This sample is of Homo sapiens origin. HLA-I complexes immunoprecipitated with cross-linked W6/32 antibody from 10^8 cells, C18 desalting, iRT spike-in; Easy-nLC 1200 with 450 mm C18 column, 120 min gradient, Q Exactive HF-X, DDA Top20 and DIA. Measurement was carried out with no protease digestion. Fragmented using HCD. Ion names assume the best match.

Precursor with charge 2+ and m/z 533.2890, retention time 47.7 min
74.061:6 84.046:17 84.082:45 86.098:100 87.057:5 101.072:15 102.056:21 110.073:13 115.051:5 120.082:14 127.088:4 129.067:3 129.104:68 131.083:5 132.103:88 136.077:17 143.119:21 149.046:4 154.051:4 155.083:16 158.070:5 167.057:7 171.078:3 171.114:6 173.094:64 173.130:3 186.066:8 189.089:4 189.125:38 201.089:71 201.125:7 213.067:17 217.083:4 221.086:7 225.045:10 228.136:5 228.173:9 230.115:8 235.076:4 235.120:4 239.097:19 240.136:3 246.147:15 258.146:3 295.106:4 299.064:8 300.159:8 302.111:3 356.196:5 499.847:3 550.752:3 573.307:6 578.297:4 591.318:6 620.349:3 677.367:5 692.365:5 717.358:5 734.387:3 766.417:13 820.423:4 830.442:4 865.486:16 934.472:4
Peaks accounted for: y1 +L (132.103); y2 +G (189.125); y3 +G (246.147); y7 (766.417); y8 +V (865.486); b2 +AE (201.089); b3 +V (300.159); b5 +KY (591.318); b6 +T (692.365); b7 +Q (820.423); b9 +GG (934.472); y2-H2O (171.114); y3-H2O (228.136); y4-H2O (356.196); b5-H2O (573.307); a2 (173.094); internal GG-CO (87.057); internal GG (115.051); internal VK (228.173); internal TQ (230.115); imm T (74.061); imm E-H2O (84.046); imm K-NH3 (84.082); imm L/I (86.098); imm Q (101.072); imm E (102.056); imm Y (136.077)
Possible identities:
#1 AEVKYTQGGL	confident, 99%
Chemical formula: C47H76N12O16
Calculated mass: 1064.5502 Da
Precursor error: +12.4 ppm
Backbone bonds with an ion: 7 of 9
Source protein: ER membrane protein complex subunit 2 (EMC2, Q15006)
Residues: 196-205
Taxon: Homo sapiens
Order taken from the database: A1-E2, K4-Y5